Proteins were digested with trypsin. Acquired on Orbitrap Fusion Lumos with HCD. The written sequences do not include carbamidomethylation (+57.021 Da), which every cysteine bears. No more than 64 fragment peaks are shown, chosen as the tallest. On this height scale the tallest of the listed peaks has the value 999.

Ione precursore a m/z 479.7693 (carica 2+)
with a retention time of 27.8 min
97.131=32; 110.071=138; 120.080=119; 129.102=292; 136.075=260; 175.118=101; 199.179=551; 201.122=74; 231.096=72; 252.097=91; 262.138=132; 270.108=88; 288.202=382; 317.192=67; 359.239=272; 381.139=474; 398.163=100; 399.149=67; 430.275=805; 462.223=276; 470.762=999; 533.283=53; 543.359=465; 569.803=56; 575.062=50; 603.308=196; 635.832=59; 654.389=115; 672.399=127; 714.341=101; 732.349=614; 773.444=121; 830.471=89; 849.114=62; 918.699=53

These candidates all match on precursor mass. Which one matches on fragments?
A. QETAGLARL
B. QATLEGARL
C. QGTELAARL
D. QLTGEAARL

The answer is C, QGTELAARL.

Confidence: 99%
Fragment matches: 288.202: y2, 359.239: y3, 430.275: y4, 543.359: y5, 672.399: y6, 773.444: y7, 830.471: y8, 654.389: y6-H2O, 270.108: b3-NH3, 398.163: b4-H2O, 399.149: b4-NH3, 470.762: p-H2O++, 231.096: internal-TE